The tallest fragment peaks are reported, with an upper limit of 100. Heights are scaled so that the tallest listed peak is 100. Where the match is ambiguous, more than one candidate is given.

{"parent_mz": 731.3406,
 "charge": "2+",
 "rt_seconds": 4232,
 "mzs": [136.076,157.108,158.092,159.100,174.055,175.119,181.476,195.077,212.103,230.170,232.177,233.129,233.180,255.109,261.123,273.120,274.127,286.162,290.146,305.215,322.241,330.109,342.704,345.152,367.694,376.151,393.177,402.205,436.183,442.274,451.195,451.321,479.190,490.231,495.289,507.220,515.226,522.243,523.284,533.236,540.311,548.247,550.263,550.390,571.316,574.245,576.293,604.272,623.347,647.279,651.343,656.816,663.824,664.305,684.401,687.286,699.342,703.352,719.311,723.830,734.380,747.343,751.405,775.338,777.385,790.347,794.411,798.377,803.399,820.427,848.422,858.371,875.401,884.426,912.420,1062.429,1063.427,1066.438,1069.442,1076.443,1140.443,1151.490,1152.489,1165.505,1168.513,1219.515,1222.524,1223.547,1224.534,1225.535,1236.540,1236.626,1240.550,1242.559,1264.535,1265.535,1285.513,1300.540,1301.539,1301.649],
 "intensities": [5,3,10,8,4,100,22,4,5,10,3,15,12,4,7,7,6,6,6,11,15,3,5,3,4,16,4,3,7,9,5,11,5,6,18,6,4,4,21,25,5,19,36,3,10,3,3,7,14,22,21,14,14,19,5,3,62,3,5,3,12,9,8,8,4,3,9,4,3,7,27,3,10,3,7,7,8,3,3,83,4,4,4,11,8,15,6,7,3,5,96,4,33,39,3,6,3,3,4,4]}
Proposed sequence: [+304.2071]-W[+31.9898]QM[+15.9949]NPYDR (confidence 90%)
Modified residues: a TMTpro tag on the N-terminus, dioxidation on W1 and oxidation on M3 | Chemical formula: C57[13C]7H93N15[15N]2O20S | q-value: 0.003 | Neutral mass: 1460.667 Da
Assignments: y1 at 175.119, precursor-CH4SO 2+ at 699.342, y4 at 550.263, b4-CH4SO at 848.422, y4-NH3 at 533.236, y5-NH3 at 647.279, b2 at 651.343, b1 at 523.284, y5 at 664.305, a1 at 495.289, internal-PYD at 376.151, a2 at 623.347, b3-CH4SO at 734.380, cleaved tag at 305.215, y7-CH4SO at 875.401, y1-NH3 at 158.092, y6-CH4SO at 747.343, b4 at 912.420, y2-NH3 at 273.120, y3-NH3 at 436.183, y2 at 290.146, Imm-Y at 136.076, b3 at 798.377, y1-H2O at 157.108, a4 at 884.426

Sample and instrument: The study covers Homo sapiens and Mus musculus. Experimental condition: run type: fraction series; material: hippocampus; tmt channels: wild type and Crbn knockout mice (4 each); fraction: 14. Enzyme: trypsin. Fragment spectra were generated by HCD and measured on Orbitrap Eclipse.